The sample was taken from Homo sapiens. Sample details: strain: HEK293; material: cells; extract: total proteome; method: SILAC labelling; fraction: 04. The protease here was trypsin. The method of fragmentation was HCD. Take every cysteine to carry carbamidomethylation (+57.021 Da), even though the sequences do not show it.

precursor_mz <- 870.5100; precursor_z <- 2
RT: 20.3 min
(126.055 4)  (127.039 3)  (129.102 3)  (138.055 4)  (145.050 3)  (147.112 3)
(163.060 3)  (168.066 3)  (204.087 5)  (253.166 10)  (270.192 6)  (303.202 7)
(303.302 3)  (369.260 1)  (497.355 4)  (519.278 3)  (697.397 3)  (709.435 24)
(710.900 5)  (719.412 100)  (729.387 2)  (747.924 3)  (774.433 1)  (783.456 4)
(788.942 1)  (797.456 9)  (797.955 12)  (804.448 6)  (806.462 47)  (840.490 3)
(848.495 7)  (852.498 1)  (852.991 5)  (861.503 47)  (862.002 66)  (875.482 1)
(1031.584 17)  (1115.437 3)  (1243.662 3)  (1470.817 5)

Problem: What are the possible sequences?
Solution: IRVKPDRTGVVTDGVK, 0.99

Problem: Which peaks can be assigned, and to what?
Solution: 129.102 is y1-H2O, 147.112 is y1, 253.166 is b2-NH3, 270.192 is b2, 303.202 is y3, 369.260 is b3, 497.355 is b4, 519.278 is y5, 709.435 is b6, 710.900 is b13-NH3++, 719.412 is b13++, 747.924 is b14++, 774.433 is y8, 788.942 is b15-NH3++, 797.456 is b15++, 797.955 is b15++ isotope, 861.503 is precursor-H2O++, 862.002 is precursor-NH3++, 875.482 is y9, 1031.584 is y10, 1243.662 is y12, 1470.817 is y14

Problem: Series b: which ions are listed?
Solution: b2, b3, b4, b6, b13, b14 and b15.

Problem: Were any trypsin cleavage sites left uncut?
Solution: Uncut after R2 and R7; total 2.